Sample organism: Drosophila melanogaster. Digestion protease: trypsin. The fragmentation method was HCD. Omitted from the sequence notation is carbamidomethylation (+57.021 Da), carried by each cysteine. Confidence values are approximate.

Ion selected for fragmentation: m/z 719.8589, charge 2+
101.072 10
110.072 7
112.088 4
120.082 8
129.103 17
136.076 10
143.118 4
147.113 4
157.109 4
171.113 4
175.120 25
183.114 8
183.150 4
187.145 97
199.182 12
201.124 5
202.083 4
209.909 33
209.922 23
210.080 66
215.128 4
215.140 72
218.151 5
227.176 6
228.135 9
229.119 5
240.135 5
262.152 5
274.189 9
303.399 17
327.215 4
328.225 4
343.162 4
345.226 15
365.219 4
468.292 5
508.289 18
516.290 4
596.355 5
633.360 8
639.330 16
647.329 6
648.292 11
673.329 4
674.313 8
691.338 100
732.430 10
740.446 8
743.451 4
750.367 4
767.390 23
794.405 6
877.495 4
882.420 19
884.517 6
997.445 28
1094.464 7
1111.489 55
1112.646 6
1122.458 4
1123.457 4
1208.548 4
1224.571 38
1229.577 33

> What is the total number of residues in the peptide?
Its length is 12 residues.

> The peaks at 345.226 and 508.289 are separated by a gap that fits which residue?
The gap amounts to 163.063; the matching residue is tyrosine (Y) at residue mass 163.063.

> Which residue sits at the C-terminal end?
Residue: arginine (R).

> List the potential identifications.
1. TLLNDDQMYAVR (prob. 99%)

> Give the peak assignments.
{"175.120": "y1", "274.189": "y2", "345.226": "y3", "508.289": "y4", "639.330": "y5", "767.390": "y6", "882.420": "y7", "997.445": "y8", "1111.489": "y9", "1224.571": "y10", "215.140": "b2", "328.225": "b3", "157.109": "y1-18", "327.215": "y3-18", "750.367": "y6-17", "187.145": "a2", "143.118": "internal AV-28", "171.113": "internal AV", "199.182": "internal LL-28", "227.176": "internal LL", "228.135": "internal LN", "343.162": "internal LND", "101.072": "Q immonium", "112.088": "R-17 immonium", "136.076": "Y immonium"}

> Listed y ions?
y1, y2, y3, y4, y5, y6, y7, y8, y9 and y10.

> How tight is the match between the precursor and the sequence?
A theoretical m/z of 719.8534 puts the error at +7.7 ppm.

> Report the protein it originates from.
D-amino acid oxidase 2, isoform A (Daao2, Q9VM80), residues 199 to 210.

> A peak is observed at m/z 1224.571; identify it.
m/z 1224.571 is identified as y10, representing the last 10 residues (LNDDQMYAVR), charge 1+.